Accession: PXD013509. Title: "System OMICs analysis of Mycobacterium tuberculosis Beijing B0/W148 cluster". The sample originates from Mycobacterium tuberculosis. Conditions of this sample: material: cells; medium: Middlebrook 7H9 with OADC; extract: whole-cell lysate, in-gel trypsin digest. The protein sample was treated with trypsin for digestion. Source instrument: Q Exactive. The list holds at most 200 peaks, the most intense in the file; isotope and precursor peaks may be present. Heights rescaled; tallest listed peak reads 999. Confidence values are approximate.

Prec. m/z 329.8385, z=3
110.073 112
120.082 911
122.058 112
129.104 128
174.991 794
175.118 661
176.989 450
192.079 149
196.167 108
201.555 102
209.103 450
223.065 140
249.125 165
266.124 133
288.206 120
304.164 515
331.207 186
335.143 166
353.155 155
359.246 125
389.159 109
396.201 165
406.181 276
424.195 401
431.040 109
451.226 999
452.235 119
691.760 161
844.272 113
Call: AHGSALFER (99%)
Formula: C43H66N14O13; Theoretical neutral mass: 986.4934 Da; Precursor mass error: +0.3 ppm; Intensity explained: 61%; Bonds covered: 7 of 8; Observed mass: 986.494 Da; Order not fixed by the main ion series: A1-H2
Annotation:
mz,ion
110.07,Imm-H
120.08,Imm-F
175.12,y1+
209.10,b2+
266.12,b3+
304.16,y2+
335.14,b4-H2O+
353.16,b4+
396.20,a5+
406.18,b5-H2O+
424.20,b5+
451.23,y3+